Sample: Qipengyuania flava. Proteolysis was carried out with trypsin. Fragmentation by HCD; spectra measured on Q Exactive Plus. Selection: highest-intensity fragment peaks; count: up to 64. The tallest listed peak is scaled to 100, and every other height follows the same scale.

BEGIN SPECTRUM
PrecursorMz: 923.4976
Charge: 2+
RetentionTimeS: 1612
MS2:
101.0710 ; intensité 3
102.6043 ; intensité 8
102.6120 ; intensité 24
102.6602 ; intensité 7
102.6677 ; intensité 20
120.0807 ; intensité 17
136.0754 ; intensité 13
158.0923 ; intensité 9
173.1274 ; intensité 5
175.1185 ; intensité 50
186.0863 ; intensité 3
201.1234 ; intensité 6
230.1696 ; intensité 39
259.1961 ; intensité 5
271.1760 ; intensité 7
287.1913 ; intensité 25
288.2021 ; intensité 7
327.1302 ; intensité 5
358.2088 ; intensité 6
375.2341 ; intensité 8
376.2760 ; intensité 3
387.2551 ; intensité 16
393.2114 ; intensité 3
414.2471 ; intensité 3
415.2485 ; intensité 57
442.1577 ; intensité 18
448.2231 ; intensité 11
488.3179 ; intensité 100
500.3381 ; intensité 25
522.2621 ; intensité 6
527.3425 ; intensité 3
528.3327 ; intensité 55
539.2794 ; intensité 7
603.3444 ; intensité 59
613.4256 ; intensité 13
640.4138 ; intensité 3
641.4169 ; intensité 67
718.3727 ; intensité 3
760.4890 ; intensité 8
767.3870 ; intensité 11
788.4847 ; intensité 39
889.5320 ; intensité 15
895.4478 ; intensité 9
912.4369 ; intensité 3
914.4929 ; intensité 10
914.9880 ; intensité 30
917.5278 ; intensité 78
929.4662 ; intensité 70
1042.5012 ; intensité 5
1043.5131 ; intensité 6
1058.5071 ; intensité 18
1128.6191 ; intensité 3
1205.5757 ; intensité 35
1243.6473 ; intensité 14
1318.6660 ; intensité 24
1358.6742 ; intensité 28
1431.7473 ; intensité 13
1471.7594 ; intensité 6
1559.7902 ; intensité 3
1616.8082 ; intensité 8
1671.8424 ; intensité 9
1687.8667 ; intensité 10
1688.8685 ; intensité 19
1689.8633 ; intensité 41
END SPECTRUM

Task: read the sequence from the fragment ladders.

The precursor appears at m/z 923.4976 with charge 2+; its neutral mass is 1844.981 Da.

y series read C-terminus first; origin at water plus a proton (19.018):
y1 175.1185: +156.1007 = R
y2 288.2021: +113.0836 = L/I
y3 375.2341: +87.0320 = S
y4 488.3179: +113.0838 = L/I
y5 603.3444: +115.0265 = D
y6 718.3727: +115.0283 = D
y8 929.4662: +211.0935 = maybe N + P; order not shown
y9 1058.5071: +129.0409 = E
y10 1205.5757: +147.0686 = F
y11 1318.6660: +113.0903 = L/I
y12 1431.7473: +113.0813 = L/I
y13 1559.7902: +128.0429 = Q
Remainder from the last y ion to MH+: 286.20 = G with the terminal +229.16

From a start of one proton (1.007), the b ions read from the N-terminal end:
b1 287.1913: +286.1840 = G with the terminal +229.16
b2 415.2485: +128.0572 = Q
b3 528.3327: +113.0842 = L/I
b4 641.4169: +113.0842 = L/I
b5 788.4847: +147.0678 = F
b6 917.5278: +129.0431 = E
b8 1128.6191: +211.0913 = maybe N + P; order not shown
b9 1243.6473: +115.0282 = D
b10 1358.6742: +115.0269 = D
b11 1471.7594: +113.0852 = L/I
Last b ion to MH+ minus water: 356.22 = an unread stretch

The steps fix [TMT6plex]-GQLLFE<211.0913>DDLSLR, where a mass stands for residues that they leave open. Any L could be I.

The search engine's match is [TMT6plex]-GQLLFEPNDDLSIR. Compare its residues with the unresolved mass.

211.0913 Da is PN, whose residues add up to 211.096.
Its calculated mass is 1844.984 Da, and the precursor gives 1844.981.

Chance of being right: 0.99
Ions assigned: y4 (488.3179) | b6 (917.5278) | y8 (929.4662) | b4 (641.4169) | y5 (603.3444) | b2 (415.2485) | b3 (528.3327) | y1 (175.1185) | intact tag (230.1696) | b5 (788.4847) | y10 (1205.5757) | precursor-NH3(2+) (914.9880) | b10 (1358.6742) | a3 (500.3381) | b1 (287.1913) | y11 (1318.6660) | y9 (1058.5071) | int(PNDD) (442.1577) | imm F (120.0807) | a2 (387.2551) | a6 (889.5320) | b9 (1243.6473) | y12 (1431.7473) | a4 (613.4256) | precursor-H2O(2+) (914.4929) | y1-NH3 (158.0923) | y3 (375.2341) | a5 (760.4890) | y2-NH3 (271.1760) | y2 (288.2021) | y3-NH3 (358.2088) | b11 (1471.7594) | int(LS) (201.1234) | int(PND) (327.1302) | a1 (259.1961) | int(LS-CO) (173.1274) | y13 (1559.7902) | b8 (1128.6191) | y6 (718.3727) | imm Q (101.0710) | y8-NH3 (912.4369)